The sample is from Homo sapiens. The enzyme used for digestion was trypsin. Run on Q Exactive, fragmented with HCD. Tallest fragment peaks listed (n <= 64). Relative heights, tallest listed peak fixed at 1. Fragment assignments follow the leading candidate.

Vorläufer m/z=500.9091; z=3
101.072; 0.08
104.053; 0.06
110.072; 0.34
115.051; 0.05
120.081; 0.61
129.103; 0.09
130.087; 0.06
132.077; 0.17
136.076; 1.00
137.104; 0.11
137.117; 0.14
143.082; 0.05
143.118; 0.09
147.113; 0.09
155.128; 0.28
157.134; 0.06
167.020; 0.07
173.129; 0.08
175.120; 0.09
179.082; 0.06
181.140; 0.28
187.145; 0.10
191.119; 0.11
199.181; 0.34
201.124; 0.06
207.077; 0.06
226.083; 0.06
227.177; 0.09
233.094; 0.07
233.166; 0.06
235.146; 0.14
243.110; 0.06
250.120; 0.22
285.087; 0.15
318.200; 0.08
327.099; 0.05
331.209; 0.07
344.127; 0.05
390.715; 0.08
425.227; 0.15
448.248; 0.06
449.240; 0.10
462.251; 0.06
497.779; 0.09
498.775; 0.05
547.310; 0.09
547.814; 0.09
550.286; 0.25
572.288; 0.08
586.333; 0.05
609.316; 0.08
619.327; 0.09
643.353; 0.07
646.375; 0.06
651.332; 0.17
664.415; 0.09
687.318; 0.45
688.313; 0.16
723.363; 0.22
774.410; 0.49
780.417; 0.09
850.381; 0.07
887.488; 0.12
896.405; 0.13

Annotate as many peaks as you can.
181.140 is y1 +R[Label:13C(6)] | 318.200 is y2 +H | 449.240 is y3 +M | 550.286 is y4 +T | 651.332 is y5 +T | 425.227 is b3 +R[Label:13C(6)]FD | 572.288 is b4 +F | 687.318 is b5 +D | 850.381 is b6 +Y | 233.094 is int(TM) | 104.053 is imm(M) | 110.072 is imm(H) | 120.081 is imm(F) | 136.076 is imm(Y)

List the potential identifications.
  R[Label:13C(6)]FDFDYTTMHR[Label:13C(6)] | 99%

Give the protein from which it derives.
Ubiquitin carboxyl-terminal hydrolase 47 (USP47, Q96K76), residues 392 to 402.

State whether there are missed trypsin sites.
Zero missed sites.

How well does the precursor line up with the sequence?
A theoretical m/z of 500.9079 puts the error at +2.4 ppm.